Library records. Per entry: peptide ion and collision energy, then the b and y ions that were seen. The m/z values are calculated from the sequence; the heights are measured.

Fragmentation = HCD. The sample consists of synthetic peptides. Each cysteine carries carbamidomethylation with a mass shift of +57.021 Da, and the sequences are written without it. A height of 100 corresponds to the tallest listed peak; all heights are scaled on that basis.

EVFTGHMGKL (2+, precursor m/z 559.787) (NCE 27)
132.102 [13] = y1,
229.118 [42] = b2,
260.197 [6] = y2,
317.218 [15] = y3,
321.673 [2] = y6^2,
372.197 [9] = y7^2,
376.187 [7] = b3,
445.731 [55] = y8^2,
448.259 [14] = y4,
477.234 [3] = b4,
494.239 [17] = b9^2,
495.265 [12] = y9^2,
585.318 [8] = y5,
642.339 [37] = y6,
671.315 [4] = b6,
743.387 [48] = y7,
802.355 [6] = b7,
890.455 [100] = y8,
987.472 [7] = b9,
989.524 [2] = y9

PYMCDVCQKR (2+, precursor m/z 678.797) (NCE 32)
175.119 [26] = y1,
261.123 [81] = b2,
303.214 [6] = y2,
392.164 [11] = b3,
431.272 [5] = y3,
483.218 [15] = y7^2,
548.738 [38] = y8^2,
552.195 [5] = b4,
591.303 [21] = y4,
630.270 [37] = y9^2,
667.221 [10] = b5,
690.372 [31] = y5,
805.398 [30] = y6,
965.429 [83] = y7,
1096.470 [100] = y8,
1259.533 [34] = y9

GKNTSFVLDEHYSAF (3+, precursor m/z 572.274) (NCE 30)
166.086 [100] = y1,
186.124 [14] = b2,
237.123 [14] = y2,
300.167 [3] = b3,
318.161 [2] = b6^2,
324.155 [1] = y3,
367.695 [2] = b7^2,
401.214 [5] = b4,
487.219 [1] = y4,
488.246 [5] = b5,
491.219 [2] = y8^2,
614.801 [13] = b11^2,
624.278 [5] = y5,
635.315 [25] = b6,
696.333 [10] = b12^2,
734.383 [21] = b7,
739.849 [16] = b13^2,
753.320 [6] = y6,
775.368 [10] = b14^2,
847.467 [3] = b8,
868.347 [20] = y7,
962.494 [3] = b9,
981.431 [20] = y8,
1080.500 [1] = y9,
1091.537 [2] = b10,
1228.596 [2] = b11

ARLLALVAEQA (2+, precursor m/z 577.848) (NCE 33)
218.114 [61] = y2,
228.146 [3] = b2,
319.721 [9] = b6^2,
341.230 [3] = b3,
347.156 [6] = y3,
369.255 [31] = b7^2,
404.774 [14] = b8^2,
418.193 [5] = y4,
454.314 [8] = b4,
469.295 [1] = b9^2,
517.262 [1] = y5,
525.351 [17] = b5,
638.435 [74] = b6,
737.503 [100] = b7,
808.540 [69] = b8,
937.583 [60] = b9

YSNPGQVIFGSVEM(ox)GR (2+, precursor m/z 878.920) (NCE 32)
175.119 [12] = y1,
232.140 [8] = y2,
251.103 [8] = b2,
365.146 [7] = b3,
379.176 [13] = y3,
462.198 [3] = b4,
508.218 [11] = y4,
519.220 [4] = b5,
607.287 [7] = y5,
647.278 [13] = b6,
694.319 [12] = y6,
696.851 [35] = y13^2,
746.347 [13] = b7,
751.340 [69] = y7,
859.431 [4] = b8,
898.409 [100] = y8,
1011.493 [89] = y9,
1110.561 [42] = y10,
1238.620 [12] = y11,
1295.641 [12] = y12,
1392.694 [22] = y13

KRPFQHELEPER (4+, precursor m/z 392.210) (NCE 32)
175.119 [50] = y1,
201.111 [21] = y3^2,
285.203 [2] = b2,
304.162 [22] = y2,
308.500 [2] = b7^3,
389.209 [34] = b9^3,
397.725 [25] = b6^2,
401.214 [100] = y3,
455.225 [2] = y7^2,
462.246 [32] = b7^2,
518.788 [9] = b8^2,
530.257 [13] = y4,
583.309 [2] = b9^2,
643.341 [8] = y5,
657.383 [5] = b5,
772.384 [2] = y6,
794.442 [2] = b6